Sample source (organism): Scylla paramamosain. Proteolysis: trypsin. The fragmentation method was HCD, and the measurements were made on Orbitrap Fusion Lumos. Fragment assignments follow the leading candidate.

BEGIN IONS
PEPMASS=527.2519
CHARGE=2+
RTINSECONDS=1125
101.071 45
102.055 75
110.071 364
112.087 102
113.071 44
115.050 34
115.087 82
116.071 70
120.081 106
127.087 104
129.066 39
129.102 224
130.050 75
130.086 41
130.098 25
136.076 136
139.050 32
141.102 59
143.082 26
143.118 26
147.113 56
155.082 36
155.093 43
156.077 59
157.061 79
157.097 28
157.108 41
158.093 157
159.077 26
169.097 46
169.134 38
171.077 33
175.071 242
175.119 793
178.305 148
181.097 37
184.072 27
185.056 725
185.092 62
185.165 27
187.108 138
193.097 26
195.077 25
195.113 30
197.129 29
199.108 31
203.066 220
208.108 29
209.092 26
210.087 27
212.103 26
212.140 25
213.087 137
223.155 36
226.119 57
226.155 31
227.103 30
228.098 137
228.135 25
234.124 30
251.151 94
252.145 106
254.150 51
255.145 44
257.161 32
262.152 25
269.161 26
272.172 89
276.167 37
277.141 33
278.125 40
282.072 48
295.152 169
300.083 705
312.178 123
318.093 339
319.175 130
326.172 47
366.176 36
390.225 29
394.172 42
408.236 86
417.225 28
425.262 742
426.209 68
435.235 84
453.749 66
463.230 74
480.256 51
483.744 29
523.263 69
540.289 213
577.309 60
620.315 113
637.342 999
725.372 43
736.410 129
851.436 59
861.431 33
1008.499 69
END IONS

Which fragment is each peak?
{"110.07": "imm. H", "112.09": "imm. R-17", "157.11": "y1-18", "158.09": "y1-17", "169.13": "int VP-28", "175.07": "a2", "175.12": "y1", "185.06": "b2-18", "185.09": "int PD-28", "197.13": "int VP", "203.07": "b2", "213.09": "int PD", "223.16": "int LH-28", "251.15": "int LH", "295.15": "y2-17", "300.08": "b3-18", "312.18": "y2", "318.09": "b3", "319.18": "y5^2", "326.17": "int PDL", "366.18": "int DLH", "408.24": "y3-17", "425.26": "y3", "463.23": "int PDLH", "523.26": "y4-17", "540.29": "y4", "620.32": "y5-17", "637.34": "y5", "736.41": "y6", "851.44": "y7"}

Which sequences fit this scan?
DSDVPDLHR
Estimated probability: 0.99